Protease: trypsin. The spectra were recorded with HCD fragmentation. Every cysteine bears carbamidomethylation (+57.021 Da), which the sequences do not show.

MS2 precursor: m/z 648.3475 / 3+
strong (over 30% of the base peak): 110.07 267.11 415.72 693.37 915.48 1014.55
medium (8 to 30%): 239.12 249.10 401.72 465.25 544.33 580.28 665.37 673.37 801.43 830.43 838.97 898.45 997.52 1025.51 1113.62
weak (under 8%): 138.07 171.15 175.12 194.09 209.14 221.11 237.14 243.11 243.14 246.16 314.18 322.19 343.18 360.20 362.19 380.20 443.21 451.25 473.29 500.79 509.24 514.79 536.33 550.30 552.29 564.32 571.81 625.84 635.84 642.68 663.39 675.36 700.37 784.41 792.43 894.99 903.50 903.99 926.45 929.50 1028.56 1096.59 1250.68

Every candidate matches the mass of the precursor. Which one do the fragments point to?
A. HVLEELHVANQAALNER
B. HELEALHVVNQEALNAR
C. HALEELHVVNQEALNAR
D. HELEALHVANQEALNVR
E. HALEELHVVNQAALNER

B fits best. The matched b and y ions number 9 for A, 27 for B, 24 for C, 15 for D and 19 for E.

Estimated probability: 0.99
What each peak is:
- 175.12: y1+
- 246.16: y2+
- 360.20: y3+
- 473.29: y4+
- 544.33: y5+
- 673.37: y6+
- 801.43: y7+
- 915.48: y8+
- 1014.55: y9+
- 1113.62: y10+
- 1250.68: y11+
- 625.84: y11++
- 838.97: y15++
- 903.50: y16++
- 267.11: b2+
- 380.20: b3+
- 509.24: b4+
- 580.28: b5+
- 693.37: b6+
- 830.43: b7+
- 415.72: b7++
- 929.50: b8+
- 465.25: b8++
- 1028.56: b9+
- 514.79: b9++
- 571.81: b10++
- 635.84: b11++
- 700.37: b12++
- 343.18: y3-NH3+
- 784.41: y7-NH3+
- 898.45: y8-NH3+
- 997.52: y9-NH3+
- 1096.59: y10-NH3+
- 894.99: y16-NH3++
- 249.10: b2-H2O+
- 362.19: b3-H2O+
- 675.36: b6-H2O+
- 239.12: a2+
- 552.29: a5+
- 665.37: a6+
- 642.68: prec-NH3+++
- 209.14: int HV-CO
- 237.14: int HV
- 243.11: int NQ
- 243.14: int EL
- 314.18: int LEA
- 322.19: int ALH
- 110.07: H immonium
- 903.99: y16++ M+1